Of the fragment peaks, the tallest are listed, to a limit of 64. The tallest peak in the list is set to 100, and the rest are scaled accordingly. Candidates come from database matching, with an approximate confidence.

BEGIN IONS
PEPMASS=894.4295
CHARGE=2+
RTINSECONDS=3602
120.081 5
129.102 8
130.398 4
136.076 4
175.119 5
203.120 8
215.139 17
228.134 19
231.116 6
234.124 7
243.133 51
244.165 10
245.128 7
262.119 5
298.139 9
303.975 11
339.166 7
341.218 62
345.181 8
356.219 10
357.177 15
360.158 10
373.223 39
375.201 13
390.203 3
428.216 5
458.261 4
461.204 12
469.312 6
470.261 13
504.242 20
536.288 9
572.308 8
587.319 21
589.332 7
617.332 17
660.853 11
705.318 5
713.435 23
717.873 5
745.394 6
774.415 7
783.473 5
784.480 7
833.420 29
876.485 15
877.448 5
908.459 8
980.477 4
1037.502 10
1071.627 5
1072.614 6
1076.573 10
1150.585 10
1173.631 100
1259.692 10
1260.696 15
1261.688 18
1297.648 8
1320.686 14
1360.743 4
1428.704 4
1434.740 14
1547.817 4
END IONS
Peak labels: imm. F at 120.081, imm. Y at 136.076, y1 at 175.119, a2 at 203.120, b2 at 231.116, b3 at 360.158, y5 at 617.332, y6 at 745.394, y7 at 908.459, y8 at 1037.502, y9 at 1150.585, y10 at 1297.648, y11 at 1428.704
Peptide matches: {"MVEMFLEYQNQISR": "probable"}
Modifications: none
Formula: C78H122N20O24S2
Calculated monoisotopic mass: 1786.8382 Da
Precursor error: +3.5 ppm
Cleavages seen: 9 of 13
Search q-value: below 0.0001
Neutral mass: 1786.844 Da
Order not fixed by the main ion series: M1-V2, N10-S13

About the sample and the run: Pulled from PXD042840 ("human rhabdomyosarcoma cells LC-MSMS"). The origin of the sample is Homo sapiens. The sample: run type: blank. The proteins had been digested by trypsin. The measurements used Q Exactive HF as the mass spectrometer and HCD for fragmentation.